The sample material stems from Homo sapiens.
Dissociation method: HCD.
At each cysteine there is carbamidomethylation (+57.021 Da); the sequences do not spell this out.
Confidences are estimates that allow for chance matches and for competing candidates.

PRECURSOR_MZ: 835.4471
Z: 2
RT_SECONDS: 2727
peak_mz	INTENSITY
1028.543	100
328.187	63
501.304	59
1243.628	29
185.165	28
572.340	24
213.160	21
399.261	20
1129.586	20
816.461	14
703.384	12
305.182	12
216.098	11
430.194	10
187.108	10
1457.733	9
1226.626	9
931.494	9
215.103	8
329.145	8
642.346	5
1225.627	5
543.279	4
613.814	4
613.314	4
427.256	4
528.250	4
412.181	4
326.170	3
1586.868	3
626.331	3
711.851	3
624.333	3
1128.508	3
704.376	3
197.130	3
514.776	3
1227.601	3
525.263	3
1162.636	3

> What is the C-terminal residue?
It is lysine (K).

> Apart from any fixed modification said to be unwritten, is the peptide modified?
The answer is no.

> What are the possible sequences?
LVDVNTPDLMAPVSAK (99%)

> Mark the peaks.
y3 305.182
y5 501.304
y6 572.340
y7 703.384
y8 816.461
y9 931.494
y10 1028.543
y10^2 514.776
y11 1129.586
y12 1243.628
y14 1457.733
b2 213.160
b3 328.187
b4 427.256
b6 642.346
y12-H2O 1225.627
y12-H2O^2 613.314
y12-NH3^2 613.814
b6-H2O 624.333
a2 185.165
a4 399.261
int(VS) 187.108
int(PV) 197.130
int(VD) 215.103
int(NT) 216.098
int(PDL) 326.170
int(DVN) 329.145
int(DVNT) 430.194
int(PDLMA) 528.250